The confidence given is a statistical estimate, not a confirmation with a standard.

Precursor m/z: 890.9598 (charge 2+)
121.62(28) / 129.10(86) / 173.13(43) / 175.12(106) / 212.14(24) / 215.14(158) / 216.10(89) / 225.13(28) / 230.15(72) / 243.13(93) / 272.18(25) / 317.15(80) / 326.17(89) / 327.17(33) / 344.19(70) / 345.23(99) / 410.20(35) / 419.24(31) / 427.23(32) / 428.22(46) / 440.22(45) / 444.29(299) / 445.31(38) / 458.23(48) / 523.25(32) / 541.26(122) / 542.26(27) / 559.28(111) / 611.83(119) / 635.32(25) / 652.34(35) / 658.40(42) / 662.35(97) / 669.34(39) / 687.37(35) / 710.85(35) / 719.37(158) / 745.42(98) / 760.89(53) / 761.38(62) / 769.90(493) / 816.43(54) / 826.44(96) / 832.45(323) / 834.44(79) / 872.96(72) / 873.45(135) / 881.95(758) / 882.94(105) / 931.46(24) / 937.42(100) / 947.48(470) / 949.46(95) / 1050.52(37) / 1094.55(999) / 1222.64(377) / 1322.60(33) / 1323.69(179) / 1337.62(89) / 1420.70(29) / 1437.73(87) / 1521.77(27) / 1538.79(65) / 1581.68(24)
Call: EITNTKFDSSVDVAVR
Probability: 99%
Chemical formula: C76H125N21O28; Monoisotopic mass: 1779.9003 Da; Precursor mass error: +2.7 ppm; Share of listed intensity explained: 83%; Backbone bonds with an ion: 12 of 15; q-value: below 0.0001
Fragment ions: y1+ 175.12, a2+ 215.14, int(TN) 216.10, b2-H2O+ 225.13, int(TK) 230.15, b2+ 243.13, int(TNT) 317.15, b3-H2O+ 326.17, b3+ 344.19, y3+ 345.23, b4-H2O+ 440.22, y4+ 444.29, b4+ 458.23, b5-H2O+ 541.26, y11++ 611.83, y12++ 662.35, b6+ 687.37, y13-NH3++ 710.85, y13++ 719.37, y7+ 745.42, y14-H2O++ 760.89, y14-NH3++ 761.38, y14++ 769.90, b7-H2O+ 816.43, y15++ 826.44, y8+ 832.45, b7+ 834.44, prec-H2O++ 881.95, y9+ 947.48, b8+ 949.46, y10+ 1094.55, y11+ 1222.64, y12+ 1323.69, b12+ 1337.62, y13-NH3+ 1420.70, y13+ 1437.73, y14-NH3+ 1521.77, y14+ 1538.79

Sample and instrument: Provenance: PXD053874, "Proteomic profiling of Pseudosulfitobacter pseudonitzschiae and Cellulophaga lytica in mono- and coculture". Species in the dataset: Cellulophaga lytica and Pseudosulfitobacter pseudonitzschiae. Cells harvested from RMAR agar plates, lysed in SDS/DTT buffer by sonication, digested using protein aggregation capture on microparticles; nano-LC (nLC1000) Orbitrap Exploris 480 data-dependent MS/MS, label-free quantification with MaxQuant. The sample: material: cells from agar colonies; medium: RMAR agar (1.2% agar). Proteins were cut into peptides with trypsin. The instrument in this experiment was Orbitrap Exploris 480; ions were fragmented by HCD.